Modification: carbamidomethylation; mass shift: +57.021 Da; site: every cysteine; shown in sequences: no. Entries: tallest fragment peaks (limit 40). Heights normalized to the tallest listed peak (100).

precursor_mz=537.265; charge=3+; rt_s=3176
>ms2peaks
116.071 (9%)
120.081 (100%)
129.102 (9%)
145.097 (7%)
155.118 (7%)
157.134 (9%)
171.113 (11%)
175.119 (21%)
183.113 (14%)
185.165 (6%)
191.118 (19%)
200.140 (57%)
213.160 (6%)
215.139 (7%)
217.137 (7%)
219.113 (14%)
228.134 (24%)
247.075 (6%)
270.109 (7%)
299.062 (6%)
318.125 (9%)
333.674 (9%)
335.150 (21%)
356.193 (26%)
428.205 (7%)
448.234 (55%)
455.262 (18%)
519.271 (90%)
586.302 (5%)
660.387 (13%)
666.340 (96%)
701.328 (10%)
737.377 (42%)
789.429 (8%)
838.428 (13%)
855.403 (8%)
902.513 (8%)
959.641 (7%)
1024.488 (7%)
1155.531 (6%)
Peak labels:
175.119 y1+
335.150 y2+
448.234 y3+
519.271 y4+
666.340 y5+
333.674 y5++
737.377 y6+
838.428 y7+
1024.488 y9+
1155.531 y10+
228.134 b2+
356.193 b3+
455.262 b4+
586.302 b5+
701.328 b6+
318.125 y2-NH3+
855.403 b8-H2O+
200.140 a2+
191.118 int(AF-CO)
219.113 int(AF)
247.075 int(MD)
120.081 immonium F
First choice: NLQVMDATAFALCR [high]
Modifications: only the fixed ones; Share of listed intensity explained: 82%; Order taken from the database: N1-L2

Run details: Sample organism: Cupriavidus necator H16. Recorded for this sample: strain: H16 (DSM 428); genome: GCA_000009285.2; material: whole cells; setting: chemostat steady state; medium: minimal medium, ammonium limitation (fructose carbon source); dilution rate: 0.20 per hour. Protease used: trypsin. Acquisition details: instrument Q Exactive HF, fragmentation HCD.